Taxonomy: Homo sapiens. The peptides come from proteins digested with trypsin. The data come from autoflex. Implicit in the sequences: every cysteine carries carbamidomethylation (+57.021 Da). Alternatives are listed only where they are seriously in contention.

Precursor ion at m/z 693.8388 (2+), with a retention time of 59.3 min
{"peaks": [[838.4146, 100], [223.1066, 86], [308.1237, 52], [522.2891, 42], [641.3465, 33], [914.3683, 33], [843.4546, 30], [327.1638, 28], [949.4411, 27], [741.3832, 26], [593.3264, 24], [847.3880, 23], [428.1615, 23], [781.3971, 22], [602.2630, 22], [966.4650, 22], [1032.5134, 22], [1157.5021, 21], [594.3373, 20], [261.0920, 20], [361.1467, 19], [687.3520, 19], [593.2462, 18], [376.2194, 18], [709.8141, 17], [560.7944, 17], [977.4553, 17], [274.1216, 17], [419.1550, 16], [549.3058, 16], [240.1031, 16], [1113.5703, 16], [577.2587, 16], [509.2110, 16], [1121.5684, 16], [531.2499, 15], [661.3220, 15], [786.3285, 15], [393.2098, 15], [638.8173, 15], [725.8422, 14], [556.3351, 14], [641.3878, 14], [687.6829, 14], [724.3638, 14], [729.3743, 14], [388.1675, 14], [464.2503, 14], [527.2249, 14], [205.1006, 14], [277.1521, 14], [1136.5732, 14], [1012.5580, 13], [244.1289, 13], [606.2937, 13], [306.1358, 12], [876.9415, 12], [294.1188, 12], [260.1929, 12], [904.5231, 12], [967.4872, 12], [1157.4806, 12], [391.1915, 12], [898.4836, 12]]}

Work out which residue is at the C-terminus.
K (lysine).

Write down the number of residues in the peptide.
13 amino acid residues.

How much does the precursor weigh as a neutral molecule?
1385.663 Da, found by subtracting 1.00728 from the m/z and multiplying the difference by 2.

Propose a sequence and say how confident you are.
SYGLQGGMAFLDK, probability 99%

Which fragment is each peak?
a2 at 223.11; y2-H2O at 244.13; b3 at 308.12; y7^2 at 391.19; y4 at 522.29; b5-H2O at 531.25; y5 at 593.33; b6 at 606.29; y6 at 724.36; y7 at 781.40; y8 at 838.41; b9-H2O at 847.39; y9-NH3 at 949.44; y9 at 966.47; y11 at 1136.57

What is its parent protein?
Atlastin-3 (ATL3, Q6DD88), residues 222 to 234.

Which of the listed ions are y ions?
y4, y5, y6, y7, y8, y9 and y11.